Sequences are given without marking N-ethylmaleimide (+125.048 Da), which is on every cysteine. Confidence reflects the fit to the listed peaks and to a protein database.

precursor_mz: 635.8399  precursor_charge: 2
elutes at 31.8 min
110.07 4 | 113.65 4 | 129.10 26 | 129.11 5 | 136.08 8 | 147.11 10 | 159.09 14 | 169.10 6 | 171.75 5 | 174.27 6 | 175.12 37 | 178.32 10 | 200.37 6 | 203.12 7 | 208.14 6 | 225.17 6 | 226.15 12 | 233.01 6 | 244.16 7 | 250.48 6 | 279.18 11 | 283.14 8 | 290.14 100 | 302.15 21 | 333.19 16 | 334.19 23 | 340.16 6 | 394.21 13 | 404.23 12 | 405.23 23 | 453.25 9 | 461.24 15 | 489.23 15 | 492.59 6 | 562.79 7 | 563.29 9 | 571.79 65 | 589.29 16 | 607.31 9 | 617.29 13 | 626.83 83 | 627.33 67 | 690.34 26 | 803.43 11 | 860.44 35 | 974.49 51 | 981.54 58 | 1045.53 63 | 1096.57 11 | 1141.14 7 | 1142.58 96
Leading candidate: KPANGLTALDDR (99%)
Modified residues: none
Elemental formula: C53H91N17O19
Precursor mass error: -1.9 ppm
Bonds covered: 9 of 11
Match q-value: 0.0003
Neutral mass: 1269.665 Da
Order not shown by the fragments: A8-D10
Ions assigned:
| m/z | ion |
|---|---|
| 290.14 | y2 |
| 1142.58 | y11 |
| 626.83 | prec-H2O²⁺ |
| 627.33 | prec-NH3²⁺ |
| 571.79 | y11²⁺ |
| 1045.53 | y10 |
| 981.54 | b10 |
| 974.49 | y9 |
| 175.12 | y1 |
| 860.44 | y8 |
| 690.34 | y6 |
| 589.29 | y5 |
| 394.21 | b4-NH3 |
| 226.15 | b2 |
| 279.18 | b3-H2O |
| 803.43 | y7 |
| 1096.57 | b11 |
| 453.25 | internal PANGL |
| 563.29 | y11-NH3²⁺ |
| 283.14 | internal PAN |
| 562.79 | y11-H2O²⁺ |
| 208.14 | b2-H2O |
| 169.10 | internal PA |
| 340.16 | internal PANG |

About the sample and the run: Species listed for the study: Yarrowia lipolytica and Rhodotorula toruloides. Recorded for this sample: strain: IFO0880; material: cells; method: label-free data-dependent acquisition, Orbitrap Fusion Lumos. The digestion used trypsin. The method of fragmentation was HCD.